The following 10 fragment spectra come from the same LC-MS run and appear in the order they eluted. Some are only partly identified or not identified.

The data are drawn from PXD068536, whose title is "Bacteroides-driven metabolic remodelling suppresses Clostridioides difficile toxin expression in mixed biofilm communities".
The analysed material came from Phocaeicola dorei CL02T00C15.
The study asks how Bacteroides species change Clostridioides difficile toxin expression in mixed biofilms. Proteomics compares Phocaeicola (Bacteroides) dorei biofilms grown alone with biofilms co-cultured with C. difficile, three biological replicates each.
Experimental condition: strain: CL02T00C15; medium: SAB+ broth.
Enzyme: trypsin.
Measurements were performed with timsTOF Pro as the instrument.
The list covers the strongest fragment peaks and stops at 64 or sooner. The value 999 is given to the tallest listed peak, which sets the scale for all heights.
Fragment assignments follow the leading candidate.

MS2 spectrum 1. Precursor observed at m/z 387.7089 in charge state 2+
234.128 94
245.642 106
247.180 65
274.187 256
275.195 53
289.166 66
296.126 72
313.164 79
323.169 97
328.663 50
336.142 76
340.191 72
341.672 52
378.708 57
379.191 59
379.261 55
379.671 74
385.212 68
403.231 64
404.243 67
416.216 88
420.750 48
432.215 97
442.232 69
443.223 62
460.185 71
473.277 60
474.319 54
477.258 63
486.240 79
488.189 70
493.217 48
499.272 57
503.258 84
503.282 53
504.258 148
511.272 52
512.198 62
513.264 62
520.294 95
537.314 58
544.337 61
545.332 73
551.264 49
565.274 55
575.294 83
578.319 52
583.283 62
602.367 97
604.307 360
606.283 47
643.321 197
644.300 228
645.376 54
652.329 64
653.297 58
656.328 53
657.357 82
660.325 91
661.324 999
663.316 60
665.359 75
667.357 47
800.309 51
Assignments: y2 +VR (274.19) | y4 +ND (503.26) | y5 +T (604.31) | y6 +G (661.32) | y4-NH3 (486.24) | y6-H2O (643.32) | y6-NH3 (644.30) | b6-NH3 (583.28) | precursor-H2O^2 (378.71) | precursor-NH3^2 (379.19)
Best match: LGTNDVR
Confidence: 80%
Precursor neutral mass: 773.403 Da

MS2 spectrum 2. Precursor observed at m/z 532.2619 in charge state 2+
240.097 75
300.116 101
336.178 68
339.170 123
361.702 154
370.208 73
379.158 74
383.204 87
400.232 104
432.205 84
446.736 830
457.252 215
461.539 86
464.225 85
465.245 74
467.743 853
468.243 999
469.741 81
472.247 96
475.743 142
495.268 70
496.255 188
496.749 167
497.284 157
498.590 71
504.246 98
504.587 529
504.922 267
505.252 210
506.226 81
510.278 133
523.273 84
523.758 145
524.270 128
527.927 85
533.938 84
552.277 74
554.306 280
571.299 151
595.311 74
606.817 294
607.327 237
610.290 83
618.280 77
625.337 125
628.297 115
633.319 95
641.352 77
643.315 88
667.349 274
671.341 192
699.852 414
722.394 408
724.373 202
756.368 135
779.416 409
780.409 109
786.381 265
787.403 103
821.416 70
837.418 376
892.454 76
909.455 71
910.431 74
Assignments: no assignments
Best match: no peptide assigned
Precursor neutral mass: 1062.509 Da

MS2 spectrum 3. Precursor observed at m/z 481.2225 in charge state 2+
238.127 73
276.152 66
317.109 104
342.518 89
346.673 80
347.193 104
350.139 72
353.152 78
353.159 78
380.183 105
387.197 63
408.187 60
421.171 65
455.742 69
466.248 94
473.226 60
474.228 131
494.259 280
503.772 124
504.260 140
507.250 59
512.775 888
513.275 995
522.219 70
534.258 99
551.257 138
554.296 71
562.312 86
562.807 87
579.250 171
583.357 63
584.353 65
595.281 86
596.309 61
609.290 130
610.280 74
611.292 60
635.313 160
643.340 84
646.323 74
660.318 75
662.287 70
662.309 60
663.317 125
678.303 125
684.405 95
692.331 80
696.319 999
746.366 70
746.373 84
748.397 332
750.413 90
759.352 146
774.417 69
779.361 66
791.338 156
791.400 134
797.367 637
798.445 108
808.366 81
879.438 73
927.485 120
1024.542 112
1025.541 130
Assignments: no assignments
Best match: none found
Precursor neutral mass: 960.430 Da
A peptide near this m/z would explain some peaks: YTSDFAEK (2+), giving y3 (347.19) | y4 (494.26) | y5 (609.29) | y6 (696.32) | y7 (797.37)

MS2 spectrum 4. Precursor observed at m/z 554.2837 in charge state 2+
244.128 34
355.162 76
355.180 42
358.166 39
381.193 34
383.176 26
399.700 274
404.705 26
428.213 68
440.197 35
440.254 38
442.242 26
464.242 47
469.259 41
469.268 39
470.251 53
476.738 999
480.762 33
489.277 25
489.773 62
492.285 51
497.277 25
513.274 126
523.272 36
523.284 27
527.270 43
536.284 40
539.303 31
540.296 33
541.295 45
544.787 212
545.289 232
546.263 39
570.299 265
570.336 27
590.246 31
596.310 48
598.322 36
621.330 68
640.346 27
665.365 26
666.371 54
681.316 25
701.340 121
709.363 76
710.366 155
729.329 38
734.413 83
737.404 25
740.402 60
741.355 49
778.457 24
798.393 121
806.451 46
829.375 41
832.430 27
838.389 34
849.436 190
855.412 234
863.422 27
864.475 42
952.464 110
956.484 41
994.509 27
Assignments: no assignments
Best match: no peptide assigned
Precursor neutral mass: 1106.553 Da

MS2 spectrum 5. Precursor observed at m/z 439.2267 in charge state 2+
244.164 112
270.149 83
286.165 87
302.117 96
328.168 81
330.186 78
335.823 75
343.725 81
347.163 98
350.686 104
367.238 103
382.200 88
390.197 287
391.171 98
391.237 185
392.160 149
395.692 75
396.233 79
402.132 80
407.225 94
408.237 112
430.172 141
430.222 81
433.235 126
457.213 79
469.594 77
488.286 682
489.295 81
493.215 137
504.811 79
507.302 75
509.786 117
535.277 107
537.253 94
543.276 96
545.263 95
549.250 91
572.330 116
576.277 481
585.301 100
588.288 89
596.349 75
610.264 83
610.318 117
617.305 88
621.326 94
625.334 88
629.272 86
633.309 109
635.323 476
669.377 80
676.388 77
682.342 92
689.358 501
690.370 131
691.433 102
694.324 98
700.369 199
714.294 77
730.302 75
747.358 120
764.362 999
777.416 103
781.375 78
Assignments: y4 (390.20) | y5 +W (576.28) | y6 +I (689.36) | b5 (545.26) | precursor-H2O^2 (430.22)
Best match: STIWGGEK
Confidence: 75%
Precursor neutral mass: 876.439 Da

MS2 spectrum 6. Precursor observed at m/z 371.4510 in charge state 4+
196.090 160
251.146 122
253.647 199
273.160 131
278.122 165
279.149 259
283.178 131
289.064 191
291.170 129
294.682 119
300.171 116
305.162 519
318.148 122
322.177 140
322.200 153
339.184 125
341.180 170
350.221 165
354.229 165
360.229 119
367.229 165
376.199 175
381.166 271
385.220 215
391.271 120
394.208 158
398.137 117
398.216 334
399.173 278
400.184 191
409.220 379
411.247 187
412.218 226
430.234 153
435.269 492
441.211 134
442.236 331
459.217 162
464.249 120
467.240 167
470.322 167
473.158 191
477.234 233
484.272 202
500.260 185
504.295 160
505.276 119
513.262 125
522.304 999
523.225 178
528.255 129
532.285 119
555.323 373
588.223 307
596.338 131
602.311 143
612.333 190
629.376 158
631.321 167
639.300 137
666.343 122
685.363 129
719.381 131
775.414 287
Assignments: no assignments
Best match: unassigned
Precursor neutral mass: 1481.775 Da

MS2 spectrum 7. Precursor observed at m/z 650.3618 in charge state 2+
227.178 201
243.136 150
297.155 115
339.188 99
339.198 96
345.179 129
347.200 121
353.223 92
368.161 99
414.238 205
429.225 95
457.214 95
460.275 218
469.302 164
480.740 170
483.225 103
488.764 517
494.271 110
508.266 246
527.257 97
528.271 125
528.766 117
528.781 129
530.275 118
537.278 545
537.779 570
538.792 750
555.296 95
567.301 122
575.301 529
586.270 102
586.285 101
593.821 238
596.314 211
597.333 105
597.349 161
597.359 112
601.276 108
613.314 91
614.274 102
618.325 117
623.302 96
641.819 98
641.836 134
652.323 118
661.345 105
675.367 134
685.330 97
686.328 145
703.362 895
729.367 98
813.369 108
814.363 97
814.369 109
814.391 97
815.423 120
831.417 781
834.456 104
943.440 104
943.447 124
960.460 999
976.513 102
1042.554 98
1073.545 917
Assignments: no assignments
Best match: unknown
Precursor neutral mass: 1298.709 Da

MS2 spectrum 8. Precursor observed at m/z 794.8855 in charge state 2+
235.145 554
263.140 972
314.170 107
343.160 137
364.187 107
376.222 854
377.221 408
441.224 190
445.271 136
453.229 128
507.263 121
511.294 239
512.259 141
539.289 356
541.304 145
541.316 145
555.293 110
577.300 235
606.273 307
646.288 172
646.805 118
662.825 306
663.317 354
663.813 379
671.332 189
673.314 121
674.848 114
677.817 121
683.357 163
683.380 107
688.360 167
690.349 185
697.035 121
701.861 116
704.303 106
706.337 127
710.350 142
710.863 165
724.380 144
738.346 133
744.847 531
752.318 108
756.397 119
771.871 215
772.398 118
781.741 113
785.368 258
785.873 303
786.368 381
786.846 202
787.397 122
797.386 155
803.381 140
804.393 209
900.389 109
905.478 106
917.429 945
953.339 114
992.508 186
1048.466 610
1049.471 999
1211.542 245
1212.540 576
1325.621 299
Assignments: no assignments
Best match: no confident match
Precursor neutral mass: 1587.756 Da
A peptide near this m/z would explain some peaks: VYLYMNDNENALK (2+), giving b2 (263.14) | b3 (376.22) | b4 (539.29) | y6 (688.36) | y8 (917.43) | y9 (1048.47) | y10 (1211.54)

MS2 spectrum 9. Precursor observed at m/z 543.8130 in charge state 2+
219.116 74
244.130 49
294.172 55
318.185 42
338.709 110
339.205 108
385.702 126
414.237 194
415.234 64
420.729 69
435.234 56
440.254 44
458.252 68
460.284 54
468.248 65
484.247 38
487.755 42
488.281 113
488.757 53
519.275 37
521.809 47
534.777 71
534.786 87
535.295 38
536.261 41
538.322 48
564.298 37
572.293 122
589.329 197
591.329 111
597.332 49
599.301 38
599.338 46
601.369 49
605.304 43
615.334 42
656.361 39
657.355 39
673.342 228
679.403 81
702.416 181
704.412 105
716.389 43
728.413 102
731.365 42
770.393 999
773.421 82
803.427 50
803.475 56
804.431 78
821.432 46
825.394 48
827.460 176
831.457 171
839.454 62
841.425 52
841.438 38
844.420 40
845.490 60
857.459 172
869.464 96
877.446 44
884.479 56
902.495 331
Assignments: y4 (488.28) | y5 +T (589.33) | y6 +L (702.42) | y7 +E (831.46) | y8 +A (902.50) | b6 (599.34) | y8-H2O (884.48) | precursor-NH3^2 (535.30)
Best match: AIAELTELAR
Confidence: 90%
Calculated mass: 1085.6081 Da
Error: +3.1 ppm
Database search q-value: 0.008
Precursor neutral mass: 1085.611 Da

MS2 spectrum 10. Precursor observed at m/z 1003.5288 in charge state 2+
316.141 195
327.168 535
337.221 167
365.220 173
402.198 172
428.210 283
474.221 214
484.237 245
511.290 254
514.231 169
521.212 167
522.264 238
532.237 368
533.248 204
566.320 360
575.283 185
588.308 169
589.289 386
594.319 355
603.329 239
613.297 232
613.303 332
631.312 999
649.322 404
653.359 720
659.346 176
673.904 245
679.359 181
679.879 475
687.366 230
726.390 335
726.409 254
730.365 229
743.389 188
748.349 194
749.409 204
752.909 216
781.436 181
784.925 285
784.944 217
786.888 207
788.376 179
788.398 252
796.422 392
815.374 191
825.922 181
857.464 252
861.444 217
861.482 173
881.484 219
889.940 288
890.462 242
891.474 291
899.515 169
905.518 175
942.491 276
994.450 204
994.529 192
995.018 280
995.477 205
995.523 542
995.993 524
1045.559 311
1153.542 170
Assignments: no assignments
Best match: unknown
Precursor neutral mass: 2005.043 Da